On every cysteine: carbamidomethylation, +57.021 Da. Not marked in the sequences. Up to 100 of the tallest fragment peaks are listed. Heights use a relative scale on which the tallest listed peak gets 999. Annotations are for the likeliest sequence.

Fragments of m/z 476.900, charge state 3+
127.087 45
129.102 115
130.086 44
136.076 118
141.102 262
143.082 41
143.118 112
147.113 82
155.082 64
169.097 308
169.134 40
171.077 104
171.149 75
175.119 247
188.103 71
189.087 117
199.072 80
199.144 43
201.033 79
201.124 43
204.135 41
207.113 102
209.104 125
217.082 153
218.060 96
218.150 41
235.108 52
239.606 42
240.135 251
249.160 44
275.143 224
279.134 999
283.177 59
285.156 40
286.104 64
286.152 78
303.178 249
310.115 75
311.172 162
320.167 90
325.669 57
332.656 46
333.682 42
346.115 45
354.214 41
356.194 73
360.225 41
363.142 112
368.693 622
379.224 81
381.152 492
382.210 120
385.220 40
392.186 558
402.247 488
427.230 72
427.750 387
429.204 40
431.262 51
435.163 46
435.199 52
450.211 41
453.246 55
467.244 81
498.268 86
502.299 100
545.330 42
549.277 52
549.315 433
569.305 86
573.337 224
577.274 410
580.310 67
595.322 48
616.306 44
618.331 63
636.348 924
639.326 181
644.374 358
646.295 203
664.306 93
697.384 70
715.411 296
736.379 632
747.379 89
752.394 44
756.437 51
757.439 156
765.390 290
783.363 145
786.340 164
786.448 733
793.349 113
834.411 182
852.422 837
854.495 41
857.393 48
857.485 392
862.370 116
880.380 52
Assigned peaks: 175.119 (y1), 303.178 (y2), 402.247 (y3), 549.315 (y4), 636.348 (y5), 765.390 (y6), 852.422 (y7), 209.104 (b2), 381.152 (b4), 239.606 (b5++), 577.274 (b6), 664.306 (b7), 332.656 (b7++), 793.349 (b8), 880.380 (b9), 286.152 (y2-NH3), 385.220 (y3-NH3), 618.331 (y5-H2O), 747.379 (y6-H2O), 834.411 (y7-H2O), 467.244 (y8-H2O++), 363.142 (b4-H2O), 646.295 (b7-H2O), 862.370 (b9-H2O), 549.277 (a6), 310.115 (internal-HGD)
Top hit: AHGDPVSESFVQR 0.99
Modified residues: none; Chemical formula: C61H93N19O21; From protein: Epidermal growth factor-like protein 7 (EGFL7, Q9UHF1); Observed mass: 1427.678 Da

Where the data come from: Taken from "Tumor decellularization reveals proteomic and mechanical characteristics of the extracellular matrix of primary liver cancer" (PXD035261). Species sampled: Homo sapiens. For digestion, trypsin was used. Note that the data were acquired on Orbitrap Fusion Lumos with HCD fragmentation.